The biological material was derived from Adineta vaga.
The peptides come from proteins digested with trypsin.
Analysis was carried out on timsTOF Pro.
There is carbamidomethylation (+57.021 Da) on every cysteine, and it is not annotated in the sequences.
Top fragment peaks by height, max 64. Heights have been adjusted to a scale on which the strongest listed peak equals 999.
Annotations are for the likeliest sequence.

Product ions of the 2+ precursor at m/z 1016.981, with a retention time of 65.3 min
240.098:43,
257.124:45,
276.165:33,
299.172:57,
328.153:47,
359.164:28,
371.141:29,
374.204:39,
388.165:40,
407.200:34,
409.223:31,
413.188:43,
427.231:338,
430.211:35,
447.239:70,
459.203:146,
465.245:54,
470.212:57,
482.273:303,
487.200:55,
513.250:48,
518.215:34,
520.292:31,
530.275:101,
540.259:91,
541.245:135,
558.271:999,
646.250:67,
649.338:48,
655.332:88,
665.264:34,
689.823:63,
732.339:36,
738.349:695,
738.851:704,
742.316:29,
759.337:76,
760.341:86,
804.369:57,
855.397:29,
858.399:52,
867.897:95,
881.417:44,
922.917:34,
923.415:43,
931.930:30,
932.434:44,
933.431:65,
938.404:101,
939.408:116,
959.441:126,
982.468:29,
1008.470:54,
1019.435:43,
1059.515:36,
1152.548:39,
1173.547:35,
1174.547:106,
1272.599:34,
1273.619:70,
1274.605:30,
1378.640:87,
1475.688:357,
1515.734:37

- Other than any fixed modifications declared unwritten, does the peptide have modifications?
  No, none.

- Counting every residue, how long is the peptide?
  A total of 17 residues.

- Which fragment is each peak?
  276.17 is y2 +TR, 520.29 is y4 +LM, 649.34 is y5 +E, 938.40 is y7 +CE, 1152.55 is y9 +TI, 1378.64 is y11 +PE, 689.82 is y11²⁺, 1475.69 is y12 +P, 738.35 is y12²⁺, 867.90 is y14²⁺ +QM, 931.93 is y15²⁺ +Q, 299.17 is b3 +VAQ, 427.23 is b4 +Q, 558.27 is b5 +M, 655.33 is b6 +P, 881.42 is b8 +PE, 982.47 is b9 +T, 922.92 is y15-H2O²⁺, 923.42 is y15-NH3²⁺, 409.22 is b4-H2O, 540.26 is b5-H2O, 541.25 is b5-NH3, 530.28 is a5, 1008.47 is precursor-NH3²⁺, 257.12 is QQ internal, 328.15 is PET internal, 388.17 is QQM internal, 459.20 is AQQM internal, 738.85 is y12²⁺+i, 932.43 is y15²⁺+i, 939.41 is y7+i

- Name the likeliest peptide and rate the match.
  * VAQQMPPETICEELMTR, 99%

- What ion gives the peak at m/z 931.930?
  That's y15²⁺ at m/z 931.930, in other words the last 15 residues (QQMPPETICEELMTR), charge 2+.

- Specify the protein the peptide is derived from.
  protein-serine/threonine phosphatase (EDS130_LOCUS32186, A0A815FWV8, Adineta ricciae), residues 247 to 263 (other genes whose proteins hold it: 1).

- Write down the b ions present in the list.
  b3, b4, b5, b6, b8 and b9.

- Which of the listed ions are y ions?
  y2, y4, y5, y7, y9, y11, y12, y14 and y15.